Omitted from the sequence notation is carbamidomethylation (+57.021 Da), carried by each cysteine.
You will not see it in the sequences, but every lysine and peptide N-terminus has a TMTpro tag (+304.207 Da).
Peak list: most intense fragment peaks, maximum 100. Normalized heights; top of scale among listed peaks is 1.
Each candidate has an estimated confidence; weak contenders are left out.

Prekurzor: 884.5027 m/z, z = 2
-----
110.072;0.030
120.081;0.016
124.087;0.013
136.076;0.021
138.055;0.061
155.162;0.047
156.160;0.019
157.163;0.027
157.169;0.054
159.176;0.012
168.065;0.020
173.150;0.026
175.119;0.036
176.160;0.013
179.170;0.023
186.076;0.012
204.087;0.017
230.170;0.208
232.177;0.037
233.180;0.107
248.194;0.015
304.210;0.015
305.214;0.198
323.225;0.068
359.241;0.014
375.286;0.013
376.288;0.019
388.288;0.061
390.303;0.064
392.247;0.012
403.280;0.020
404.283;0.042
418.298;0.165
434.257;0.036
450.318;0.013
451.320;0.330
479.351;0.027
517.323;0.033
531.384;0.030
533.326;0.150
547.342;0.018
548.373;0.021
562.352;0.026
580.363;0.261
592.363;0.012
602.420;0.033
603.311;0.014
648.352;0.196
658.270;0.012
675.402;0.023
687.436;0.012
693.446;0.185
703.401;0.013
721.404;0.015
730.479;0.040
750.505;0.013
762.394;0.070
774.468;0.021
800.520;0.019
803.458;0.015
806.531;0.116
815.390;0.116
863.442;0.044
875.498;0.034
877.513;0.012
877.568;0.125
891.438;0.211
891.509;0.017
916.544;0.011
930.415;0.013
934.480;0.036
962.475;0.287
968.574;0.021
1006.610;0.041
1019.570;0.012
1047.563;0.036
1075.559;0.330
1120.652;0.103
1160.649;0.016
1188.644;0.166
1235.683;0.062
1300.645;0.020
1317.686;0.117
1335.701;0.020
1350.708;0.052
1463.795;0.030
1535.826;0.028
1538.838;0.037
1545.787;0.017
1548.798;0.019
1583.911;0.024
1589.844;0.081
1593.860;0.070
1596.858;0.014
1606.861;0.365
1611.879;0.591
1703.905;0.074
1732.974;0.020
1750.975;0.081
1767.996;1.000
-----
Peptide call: LDDNEALIEK
Certainty: 0.99
Molecular formula: C65[13C]14H132N14[15N]4O26
Matched intensity: 58%
Bond coverage: 9 of 9
Source protein: Signal recognition particle 54 kDa protein (SRP54, A0A9F2R594)
Location: 312-321
Species: Python bivittatus
Residues whose order the peaks leave open: none
Peaks accounted for:
whole tag 305.214
a1 390.303
b1 418.298
y1 451.320
b2 533.326
y2-H2O 562.352
y2 580.363
b3 648.352
y3 693.446
b4 762.394
y4 806.531
a5 863.442
precursor-H2O²⁺ 875.498
y5 877.568
b5 891.438
a6 934.480
b6 962.475
y6 1006.610
a7 1047.563
b7 1075.559
y7 1120.652
a8 1160.649
b8 1188.644
y8 1235.683
b9 1317.686
y9 1350.708
precursor 1767.996

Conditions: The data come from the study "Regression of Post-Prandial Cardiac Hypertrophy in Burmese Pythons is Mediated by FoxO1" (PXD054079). Organism: Python bivittatus. Recorded for this sample: material: heart ventricle tissue; mixed: pooled feeding timepoints (TMT multiplex). Digest: trypsin. The data come from Q Exactive HF-X. These are deconvoluted peaks, so an ion of higher charge, the precursor included, can appear at its 1+ m/z.